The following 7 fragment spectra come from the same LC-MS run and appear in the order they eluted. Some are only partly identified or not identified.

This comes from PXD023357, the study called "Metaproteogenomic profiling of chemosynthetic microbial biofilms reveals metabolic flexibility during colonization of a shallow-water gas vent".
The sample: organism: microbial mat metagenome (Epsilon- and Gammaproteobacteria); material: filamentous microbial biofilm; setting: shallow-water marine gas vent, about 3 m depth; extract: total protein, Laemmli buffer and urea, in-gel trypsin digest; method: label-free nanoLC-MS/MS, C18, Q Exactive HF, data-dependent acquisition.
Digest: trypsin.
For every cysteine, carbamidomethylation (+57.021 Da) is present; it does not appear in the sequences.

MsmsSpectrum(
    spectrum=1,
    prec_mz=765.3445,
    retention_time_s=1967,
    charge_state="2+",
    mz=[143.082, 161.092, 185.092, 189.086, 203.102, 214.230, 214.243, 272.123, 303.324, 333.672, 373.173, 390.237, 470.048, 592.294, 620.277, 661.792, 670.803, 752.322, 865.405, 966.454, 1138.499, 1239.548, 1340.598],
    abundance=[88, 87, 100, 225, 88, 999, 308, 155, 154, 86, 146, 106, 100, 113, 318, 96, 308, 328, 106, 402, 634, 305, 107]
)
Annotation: 390.237 y3 +KDK; 592.294 y5 +SD; 752.322 y6 +C; 865.405 y7 +L; 966.454 y8 +T; 1138.499 y10 +GD; 1239.548 y11 +T; 620.277 y11++; 1340.598 y12 +T; 670.803 y12++; 189.086 b2 +ST; 661.792 y12-H2O++; 272.123 b3-H2O; 373.173 b4-H2O; 161.092 a2; 185.092 int(TT-H2O); 203.102 int(TT)
Possible peptides:
* STTTGDTLCSDKDK selected as M+1 - very high

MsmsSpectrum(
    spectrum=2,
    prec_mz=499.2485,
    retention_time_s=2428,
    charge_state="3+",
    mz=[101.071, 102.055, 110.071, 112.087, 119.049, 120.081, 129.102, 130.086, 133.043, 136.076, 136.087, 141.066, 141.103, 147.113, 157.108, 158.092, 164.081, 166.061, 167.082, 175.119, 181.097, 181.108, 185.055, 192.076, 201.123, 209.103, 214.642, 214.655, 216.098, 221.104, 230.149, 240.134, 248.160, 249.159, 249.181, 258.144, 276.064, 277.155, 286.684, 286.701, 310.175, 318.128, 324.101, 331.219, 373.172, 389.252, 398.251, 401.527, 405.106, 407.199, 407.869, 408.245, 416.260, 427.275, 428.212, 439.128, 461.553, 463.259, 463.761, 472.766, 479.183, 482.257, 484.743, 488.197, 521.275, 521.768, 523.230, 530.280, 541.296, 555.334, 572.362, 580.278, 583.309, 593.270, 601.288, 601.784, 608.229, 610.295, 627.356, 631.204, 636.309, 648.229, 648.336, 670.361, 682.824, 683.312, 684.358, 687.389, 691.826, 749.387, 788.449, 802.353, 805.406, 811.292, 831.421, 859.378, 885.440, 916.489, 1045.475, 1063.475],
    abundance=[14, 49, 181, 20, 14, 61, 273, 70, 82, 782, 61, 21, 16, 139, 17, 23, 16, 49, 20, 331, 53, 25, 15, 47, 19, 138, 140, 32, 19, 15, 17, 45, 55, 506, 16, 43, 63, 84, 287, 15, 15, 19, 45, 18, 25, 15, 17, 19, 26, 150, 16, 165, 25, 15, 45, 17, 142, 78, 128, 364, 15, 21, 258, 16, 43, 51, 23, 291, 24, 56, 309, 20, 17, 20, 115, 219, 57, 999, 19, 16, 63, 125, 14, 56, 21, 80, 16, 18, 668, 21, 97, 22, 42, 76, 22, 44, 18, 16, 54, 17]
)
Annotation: nothing assigned
Possible peptides: no peptide assigned

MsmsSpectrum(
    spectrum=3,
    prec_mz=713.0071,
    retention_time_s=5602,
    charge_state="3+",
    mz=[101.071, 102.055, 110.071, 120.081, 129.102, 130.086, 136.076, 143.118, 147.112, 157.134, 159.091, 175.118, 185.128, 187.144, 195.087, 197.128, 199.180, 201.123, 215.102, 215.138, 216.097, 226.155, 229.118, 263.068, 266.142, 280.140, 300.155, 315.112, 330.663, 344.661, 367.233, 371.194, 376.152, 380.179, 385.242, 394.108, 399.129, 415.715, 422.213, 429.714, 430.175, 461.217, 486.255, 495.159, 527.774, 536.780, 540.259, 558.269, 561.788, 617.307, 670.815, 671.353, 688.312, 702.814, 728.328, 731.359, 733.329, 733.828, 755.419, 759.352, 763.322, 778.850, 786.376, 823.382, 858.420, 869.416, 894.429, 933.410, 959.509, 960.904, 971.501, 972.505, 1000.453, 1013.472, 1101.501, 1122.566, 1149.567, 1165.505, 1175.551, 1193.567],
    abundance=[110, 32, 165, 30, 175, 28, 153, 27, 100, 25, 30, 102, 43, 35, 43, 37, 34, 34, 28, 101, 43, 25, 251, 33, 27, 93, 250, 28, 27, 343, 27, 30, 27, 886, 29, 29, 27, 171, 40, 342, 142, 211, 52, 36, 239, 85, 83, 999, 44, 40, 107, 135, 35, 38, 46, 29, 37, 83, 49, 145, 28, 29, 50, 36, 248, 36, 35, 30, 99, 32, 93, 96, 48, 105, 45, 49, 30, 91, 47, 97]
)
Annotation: 147.112 y1 +K; 461.217 y4 +PGC; 558.269 y5 +P; 671.353 y6 +L; 786.376 y7 +D; 933.410 y8 +M(ox); 1165.505 y10 +TM; 195.087 b2 +HG; 422.213 b4 +LN; 280.140 b5++ +H; 688.312 b6 +E; 344.661 b6++; 759.352 b7 +A; 380.179 b7++; 858.420 b8 +V; 429.714 b8++; 971.501 b9 +I; 486.255 b9++; 536.780 b10++ +T; 733.329 b13++ +MM(ox)D; 129.102 y1-H2O; 130.086 y1-NH3; 869.416 y8-CH4SO; 1000.453 y9-CH4SO; 1101.501 y10-CH4SO; 527.774 b10-H2O++; 731.359 a7; 187.144 int(IT-CO); 197.128 int(IT-H2O); 201.123 int(DL-CO); 215.138 int(IT); 229.118 int(DL); 263.068 int(M(ox)D); 300.155 int(EAV); 315.112 int(PGC); 376.152 int(M(ox)DL); 385.242 int(AVIT); 394.108 int(MM(ox)D); 495.159 int(TMM(ox)D); 102.055 immonium E; 110.071 immonium H; 733.828 b13++ iso1; 972.505 b9 iso1
Possible peptides:
* HGLNHEAVITMM(ox)DLPPGCK selected as M+1 - high
* HGLNHEAVITM(ox)MDLPPGCK selected as M+1 - very low

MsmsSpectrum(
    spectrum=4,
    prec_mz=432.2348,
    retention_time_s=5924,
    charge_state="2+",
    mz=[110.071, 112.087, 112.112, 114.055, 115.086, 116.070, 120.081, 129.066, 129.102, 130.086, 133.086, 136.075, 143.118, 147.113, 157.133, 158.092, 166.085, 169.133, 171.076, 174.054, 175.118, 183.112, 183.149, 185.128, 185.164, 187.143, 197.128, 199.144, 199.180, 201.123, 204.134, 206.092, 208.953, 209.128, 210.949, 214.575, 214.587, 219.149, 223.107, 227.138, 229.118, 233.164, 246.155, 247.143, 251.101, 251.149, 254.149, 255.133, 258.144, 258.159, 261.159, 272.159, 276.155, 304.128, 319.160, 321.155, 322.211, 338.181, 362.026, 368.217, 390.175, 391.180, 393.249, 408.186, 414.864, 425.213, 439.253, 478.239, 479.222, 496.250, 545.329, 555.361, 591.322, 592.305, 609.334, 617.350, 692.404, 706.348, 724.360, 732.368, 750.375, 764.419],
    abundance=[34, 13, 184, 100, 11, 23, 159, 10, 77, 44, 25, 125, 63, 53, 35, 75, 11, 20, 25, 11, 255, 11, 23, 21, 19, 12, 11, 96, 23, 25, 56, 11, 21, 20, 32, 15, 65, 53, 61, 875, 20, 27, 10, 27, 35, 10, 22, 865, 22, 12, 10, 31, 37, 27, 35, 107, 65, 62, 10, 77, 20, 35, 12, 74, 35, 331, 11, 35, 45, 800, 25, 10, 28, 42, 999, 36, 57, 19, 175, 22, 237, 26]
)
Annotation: 175.118 y1 +R; 338.181 y2 +Y; 425.213 y3 +S; 496.250 y4 +A; 609.334 y5 +L; 724.360 y6 +D; 255.133 b2 +(+26)-LD; 368.217 b3 +L; 439.253 b4 +A; 158.092 y1-NH3; 321.155 y2-NH3; 408.186 y3-NH3; 478.239 y4-H2O; 479.222 y4-NH3; 591.322 y5-H2O; 592.305 y5-NH3; 706.348 y6-H2O; 112.112 a1; 227.138 a2; 157.133 int(LA-CO); 185.128 int(LA); 201.123 int(DL-CO); 223.107 int(SY-CO); 229.118 int(DL); 251.101 int(SY); 254.149 int(LAS-H2O); 272.159 int(LAS); 112.087 immonium R-NH3; 136.075 immonium Y
Possible peptides:
* (+26)-LDLASYR - high

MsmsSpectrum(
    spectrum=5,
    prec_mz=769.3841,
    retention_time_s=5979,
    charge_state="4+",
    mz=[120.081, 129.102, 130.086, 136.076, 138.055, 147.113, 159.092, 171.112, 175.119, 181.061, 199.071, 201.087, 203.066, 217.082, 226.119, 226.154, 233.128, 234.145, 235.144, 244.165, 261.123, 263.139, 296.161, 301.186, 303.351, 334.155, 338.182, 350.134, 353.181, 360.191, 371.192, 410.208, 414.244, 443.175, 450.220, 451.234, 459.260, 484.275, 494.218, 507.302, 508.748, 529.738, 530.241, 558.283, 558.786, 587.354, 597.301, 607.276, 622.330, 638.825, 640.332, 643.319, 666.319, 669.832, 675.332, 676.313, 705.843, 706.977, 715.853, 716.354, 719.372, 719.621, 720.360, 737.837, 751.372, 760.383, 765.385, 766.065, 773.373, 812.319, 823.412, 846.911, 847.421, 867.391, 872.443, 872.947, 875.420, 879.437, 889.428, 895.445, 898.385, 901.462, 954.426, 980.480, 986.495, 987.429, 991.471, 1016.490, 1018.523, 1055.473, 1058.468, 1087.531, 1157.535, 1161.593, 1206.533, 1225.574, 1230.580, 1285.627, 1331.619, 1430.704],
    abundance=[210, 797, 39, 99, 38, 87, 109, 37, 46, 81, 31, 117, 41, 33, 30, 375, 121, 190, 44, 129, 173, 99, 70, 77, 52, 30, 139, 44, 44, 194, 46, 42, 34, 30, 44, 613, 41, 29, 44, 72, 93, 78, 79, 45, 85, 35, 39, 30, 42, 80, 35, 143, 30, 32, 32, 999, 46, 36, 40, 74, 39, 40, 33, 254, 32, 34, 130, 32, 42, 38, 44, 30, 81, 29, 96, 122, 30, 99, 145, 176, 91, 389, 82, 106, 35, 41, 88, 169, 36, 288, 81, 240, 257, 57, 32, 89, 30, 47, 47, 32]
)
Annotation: 147.113 y1 +K; 234.145 y2 +S; 450.220 y4 +SE; 676.313 y6 +PT(fo); 901.462 y8 +PK; 451.234 y8++; 1016.490 y9 +D; 508.748 y9++; 558.283 y10++ +V; 1230.580 y11 +D; 1331.619 y12 +T; 666.319 y12++; 1430.704 y13 +V; 715.853 y13++; 765.385 y14++ +V; 846.911 y15++ +Y; 895.445 y16++ +P; 597.301 y16+++; 766.065 y21+++; 203.066 b2 +SD; 350.134 b3 +F; 987.429 b8; 494.218 b8++; 1058.468 b9 +A; 529.738 b9++; 1157.535 b10 +V; 1285.627 b11 +K; 643.319 b11++; 773.373 b13++ +PY; 872.443 b15++ +VV; 980.480 b17++ +TD; 1087.531 b19++ +VD; 129.102 y1-H2O; 130.086 y1-NH3; 607.276 y11-NH3++; 898.385 b7-H2O; 171.112 int(AV); 199.071 int(TD-H2O); 217.082 int(TD); 226.154 int(KP); 233.128 int(PY-CO); 235.144 int(YV-CO); 261.123 int(PY); 263.139 int(YV); 334.155 int(FW); 360.191 int(PYV); 443.175 int(PT(fo)SE); 459.260 int(PYVV); 675.332 int(PYVVTD); 120.081 immonium F; 136.076 immonium Y; 159.092 immonium W; 530.241 b9++ iso1; 872.947 b15++ iso1
Possible peptides:
* SDFWDKHAAVKPYVVTDVDPKPT(fo)SESK - moderate
* SDFWDKHAAVKPYVVTDVDPKPTS(fo)ESK - very low

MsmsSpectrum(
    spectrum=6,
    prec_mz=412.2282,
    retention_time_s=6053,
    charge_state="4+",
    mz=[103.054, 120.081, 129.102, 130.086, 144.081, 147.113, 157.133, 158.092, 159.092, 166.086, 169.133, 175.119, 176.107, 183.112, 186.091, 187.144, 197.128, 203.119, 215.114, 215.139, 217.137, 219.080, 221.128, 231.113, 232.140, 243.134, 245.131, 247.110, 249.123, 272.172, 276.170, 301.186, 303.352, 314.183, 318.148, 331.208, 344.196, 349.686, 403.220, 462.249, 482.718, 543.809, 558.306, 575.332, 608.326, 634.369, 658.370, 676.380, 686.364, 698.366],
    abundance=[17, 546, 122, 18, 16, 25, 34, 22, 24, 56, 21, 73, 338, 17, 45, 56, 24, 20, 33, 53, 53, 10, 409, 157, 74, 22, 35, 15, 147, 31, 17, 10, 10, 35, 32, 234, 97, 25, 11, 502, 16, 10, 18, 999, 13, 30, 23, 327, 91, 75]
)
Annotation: 147.113 y1 +K; 698.366 y6; 349.686 y6++; 543.809 y9++ +LFK; 608.326 y10++ +E; 245.131 b2 +IM; 129.102 y1-H2O; 130.086 y1-NH3; 301.186 y3-CH4SO; 634.369 y6-CH4SO; 217.137 a2; 120.081 immonium F
Possible peptides:
* IMALELFKPHVM(ox)AK selected as M+2 - low

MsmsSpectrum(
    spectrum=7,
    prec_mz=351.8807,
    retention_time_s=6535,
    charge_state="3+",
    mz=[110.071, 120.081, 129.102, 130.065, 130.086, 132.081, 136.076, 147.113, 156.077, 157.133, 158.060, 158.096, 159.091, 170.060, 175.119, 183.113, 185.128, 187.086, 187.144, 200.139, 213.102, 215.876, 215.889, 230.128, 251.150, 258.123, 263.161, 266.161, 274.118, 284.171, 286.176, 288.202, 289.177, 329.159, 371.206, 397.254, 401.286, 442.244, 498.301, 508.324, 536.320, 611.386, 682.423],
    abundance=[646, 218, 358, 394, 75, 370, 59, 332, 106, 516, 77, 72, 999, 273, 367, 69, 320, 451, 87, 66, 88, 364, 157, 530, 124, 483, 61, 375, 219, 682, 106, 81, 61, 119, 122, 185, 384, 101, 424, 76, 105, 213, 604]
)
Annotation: 147.113 y1 +K; 284.171 y2 +H; 397.254 y3 +I; 498.301 y4 +T; 611.386 y5 +I; 682.423 y6 +A; 185.128 b2 +LA; 371.206 b3 +W; 442.244 b4 +A; 129.102 y1-H2O; 130.086 y1-NH3; 266.161 y2-H2O; 157.133 a2; 230.128 int(AW-CO); 251.150 int(IH); 258.123 int(AW); 286.176 int(AIT); 329.159 int(AWA); 110.071 immonium H; 159.091 immonium W
Possible peptides:
* LAWAITIHK selected as M+1 - very high